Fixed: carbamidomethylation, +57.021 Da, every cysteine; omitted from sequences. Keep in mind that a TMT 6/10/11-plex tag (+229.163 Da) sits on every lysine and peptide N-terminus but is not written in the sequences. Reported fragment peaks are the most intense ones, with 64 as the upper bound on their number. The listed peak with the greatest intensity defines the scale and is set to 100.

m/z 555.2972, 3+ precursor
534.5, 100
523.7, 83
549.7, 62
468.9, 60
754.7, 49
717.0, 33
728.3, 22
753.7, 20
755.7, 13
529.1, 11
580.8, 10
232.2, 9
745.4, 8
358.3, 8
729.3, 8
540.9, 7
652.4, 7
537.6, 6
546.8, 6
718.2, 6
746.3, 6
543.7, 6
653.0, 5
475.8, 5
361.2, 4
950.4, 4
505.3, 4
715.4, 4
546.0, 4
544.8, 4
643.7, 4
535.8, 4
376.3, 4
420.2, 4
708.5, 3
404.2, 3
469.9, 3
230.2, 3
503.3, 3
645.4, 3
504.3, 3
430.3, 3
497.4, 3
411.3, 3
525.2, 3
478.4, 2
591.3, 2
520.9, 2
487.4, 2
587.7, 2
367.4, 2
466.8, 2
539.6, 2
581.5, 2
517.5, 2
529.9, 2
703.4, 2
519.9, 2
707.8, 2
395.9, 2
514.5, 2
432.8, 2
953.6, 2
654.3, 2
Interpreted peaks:
| m/z | ion |
|---|---|
| 232.2 | y2 +GR |
| 361.2 | y3 +E |
| 591.3 | y5 +TE |
| 728.3 | y6 +H |
| 468.9 | b4 2+ |
| 537.6 | b5 2+ +H |
| 652.4 | b7 2+ +TE |
| 717.0 | b8 2+ +E |
| 745.4 | b9 2+ +G |
| 529.1 | b5-NH3 2+ |
| 549.7 | precursor-H2O 3+ |
| 729.3 | y6 iso1 |
Putative IDs:
1) KFSDHTEEGR - near certain
Calculated mass: 1662.8731 Da
Precursor mass error: -2.0 ppm
Share of listed intensity explained: 35%
From protein: Flavin-containing monooxygenase 3 (Fmo3, Q9EQ76)
Location: 42-51
Stretches of unproven order: K1-D4, T6-E7

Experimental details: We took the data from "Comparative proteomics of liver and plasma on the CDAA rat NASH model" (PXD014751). Species: Rattus norvegicus. Sample conditions: strain: Han Wistar (RjHan:WI); time: 12 weeks on diet; diet: CDAA and CSAA animals mixed in one TMT plex. Digestion was done with trypsin. Instrument: Orbitrap Fusion Lumos; fragmentation: CID. Fragment masses are of low resolution, good to about 0.5 m/z.